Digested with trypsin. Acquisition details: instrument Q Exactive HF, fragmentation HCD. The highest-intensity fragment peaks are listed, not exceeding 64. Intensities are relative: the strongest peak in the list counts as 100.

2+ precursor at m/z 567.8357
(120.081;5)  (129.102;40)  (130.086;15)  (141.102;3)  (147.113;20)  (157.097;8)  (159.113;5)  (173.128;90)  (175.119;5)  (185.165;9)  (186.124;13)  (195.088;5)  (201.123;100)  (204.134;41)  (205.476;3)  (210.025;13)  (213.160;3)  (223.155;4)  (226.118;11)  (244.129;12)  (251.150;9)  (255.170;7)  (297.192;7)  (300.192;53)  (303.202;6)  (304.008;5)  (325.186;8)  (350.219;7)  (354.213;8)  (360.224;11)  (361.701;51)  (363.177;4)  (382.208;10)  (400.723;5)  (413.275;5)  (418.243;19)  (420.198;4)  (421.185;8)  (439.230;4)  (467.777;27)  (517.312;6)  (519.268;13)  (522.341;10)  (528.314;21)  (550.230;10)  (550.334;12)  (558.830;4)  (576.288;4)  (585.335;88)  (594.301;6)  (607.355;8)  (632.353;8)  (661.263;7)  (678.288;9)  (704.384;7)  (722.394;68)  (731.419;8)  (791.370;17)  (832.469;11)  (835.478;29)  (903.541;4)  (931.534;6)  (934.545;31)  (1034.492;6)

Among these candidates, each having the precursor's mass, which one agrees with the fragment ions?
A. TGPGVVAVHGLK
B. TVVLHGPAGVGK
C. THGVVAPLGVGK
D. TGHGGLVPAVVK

B - TVVLHGPAGVGK. Matched b and y ions: 2 for A, 20 for B, 7 for C and 2 for D.

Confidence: 99%
What each peak is:
* 129.102 = y(1)-H2O
* 130.086 = y(1)-NH3
* 147.113 = y(1)
* 157.097 = int GV
* 173.128 = a(2)
* 185.165 = int VL-CO
* 186.124 = y(2)-H2O
* 195.088 = int HG
* 201.123 = b(2)
* 204.134 = y(2)
* 213.160 = int VL
* 223.155 = int LH-CO
* 226.118 = int GPA
* 251.150 = int LH
* 300.192 = b(3)
* 303.202 = y(3)
* 325.186 = int PAGV
* 350.219 = int VLH
* 360.224 = y(4)
* 361.701 = y(8) 2+
* 363.177 = int HGPA
* 382.208 = int PAGVG
* 413.275 = b(4)
* 418.243 = y(9) 2+
* 467.777 = y(10) 2+
* 517.312 = y(11) 2+
* 522.341 = a(5)
* 528.314 = y(6)
* 550.334 = b(5)
* 558.830 = prec-H2O 2+
* 585.335 = y(7)
* 607.355 = b(6)
* 722.394 = y(8)
* 832.469 = b(9)
* 835.478 = y(9)
* 903.541 = a(10)
* 931.534 = b(10)
* 934.545 = y(10)